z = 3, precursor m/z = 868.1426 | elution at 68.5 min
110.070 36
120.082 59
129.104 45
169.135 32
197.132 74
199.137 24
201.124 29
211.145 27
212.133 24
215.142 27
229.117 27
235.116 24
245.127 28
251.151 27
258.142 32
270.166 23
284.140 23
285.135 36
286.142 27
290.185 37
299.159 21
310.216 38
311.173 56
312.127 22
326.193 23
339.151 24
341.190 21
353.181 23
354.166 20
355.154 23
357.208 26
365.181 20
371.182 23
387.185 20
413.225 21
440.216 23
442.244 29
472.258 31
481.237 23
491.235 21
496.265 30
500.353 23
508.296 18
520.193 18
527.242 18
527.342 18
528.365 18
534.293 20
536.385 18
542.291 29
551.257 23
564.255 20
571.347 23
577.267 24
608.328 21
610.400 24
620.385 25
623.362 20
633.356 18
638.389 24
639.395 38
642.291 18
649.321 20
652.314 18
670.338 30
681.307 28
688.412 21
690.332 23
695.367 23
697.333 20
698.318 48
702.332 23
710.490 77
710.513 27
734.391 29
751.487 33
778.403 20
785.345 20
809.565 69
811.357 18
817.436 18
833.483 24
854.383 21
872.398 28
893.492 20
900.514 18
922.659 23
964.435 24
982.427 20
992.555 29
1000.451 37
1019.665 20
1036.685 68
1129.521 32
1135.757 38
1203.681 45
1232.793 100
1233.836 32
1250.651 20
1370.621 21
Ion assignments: y4 = 500.353 | y6 = 710.490 | y7 = 809.565 | y8 = 922.659 | y9 = 1036.685 | y10 = 1135.757 | y11 = 1232.793 | b2 = 285.135 | b6 = 698.318 | b7 = 785.345 | b8 = 872.398 | b9 = 1000.451 | b12 = 1370.621 | y9-NH3 = 1019.665 | b6-NH3 = 681.307 | b8-H2O = 854.383 | b9-H2O = 982.427 | int. GLS = 258.142 | int. PVN = 311.173 | immonium H = 110.070 | immonium F = 120.082
Hits:
- FHQDGLSSQELQPVNLVPLVLLR - 0.99
Mods: none
Theoretical neutral mass: 2601.4279 Da
Precursor mass error: -8.4 ppm
Matched intensity: 30%
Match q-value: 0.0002
Source protein: Tubulin polyglutamylase TTLL13 (Ttll13, A4Q9F6)
Position in protein: 636-658

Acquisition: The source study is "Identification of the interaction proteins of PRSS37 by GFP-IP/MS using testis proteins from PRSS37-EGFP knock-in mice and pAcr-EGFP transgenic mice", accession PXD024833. The sample derives from Mus musculus. Sample details: material: testis; genotype: pAcr-EGFP transgenic; extract: anti-GFP immunoprecipitation. Enzymatic digestion was performed using trypsin. The instrument used was TripleTOF 5600.